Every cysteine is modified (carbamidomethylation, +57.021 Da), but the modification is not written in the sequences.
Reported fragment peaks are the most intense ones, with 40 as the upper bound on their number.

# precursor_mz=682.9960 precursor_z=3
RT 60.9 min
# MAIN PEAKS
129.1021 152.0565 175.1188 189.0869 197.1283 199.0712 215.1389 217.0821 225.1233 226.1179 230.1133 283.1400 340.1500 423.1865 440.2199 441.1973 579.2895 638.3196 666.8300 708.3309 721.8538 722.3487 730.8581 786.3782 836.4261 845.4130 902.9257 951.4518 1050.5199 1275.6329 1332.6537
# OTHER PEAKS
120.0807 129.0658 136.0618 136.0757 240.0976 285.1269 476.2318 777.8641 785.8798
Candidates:
  ELDTQQGPQVDKEQFER: almost certain
PTMs: none; Formula: C86H135N25O33; Monoisotopic mass: 2045.9654 Da; Error: +0.4 ppm; Explained intensity: 82%; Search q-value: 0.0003; Protein: Aldehyde dehydrogenase X, mitochondrial (ALDH1B1, P30837); Residues: 353-369; Order taken from the database: E1-L2, T4-Q5, P8-Q9, F15-E16
Fragment assignments: imm F 120.0807, y1 175.1188, int. DT-CO 189.0869, int. DT-H2O 199.0712, a2 215.1389, int. DT 217.0821, b2-H2O 225.1233, y3++ 226.1179, int. TQ 230.1133, int. QGP 283.1400, b3-H2O 340.1500, b4-H2O 441.1973, y7++ 476.2318, y4 579.2895, y10++ 638.3196, y11++ 666.8300, y5 708.3309, y12-H2O++ 721.8538, y12-NH3++ 722.3487, y12++ 730.8581, y13-H2O++ 785.8798, y13-NH3++ 786.3782, y6 836.4261, y14++ 845.4130, y15++ 902.9257, y7 951.4518, y8 1050.5199, y10 1275.6329, y11 1332.6537

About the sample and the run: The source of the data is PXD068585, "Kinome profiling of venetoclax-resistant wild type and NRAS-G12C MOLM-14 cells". The sample originates from Homo sapiens. Sample conditions: strain: MOLM-14; material: cells; genotype: NRAS G12C; extract: multiplexed kinase inhibitor bead enrichment. The enzyme used for digestion was trypsin. Acquired on Q Exactive HF with HCD.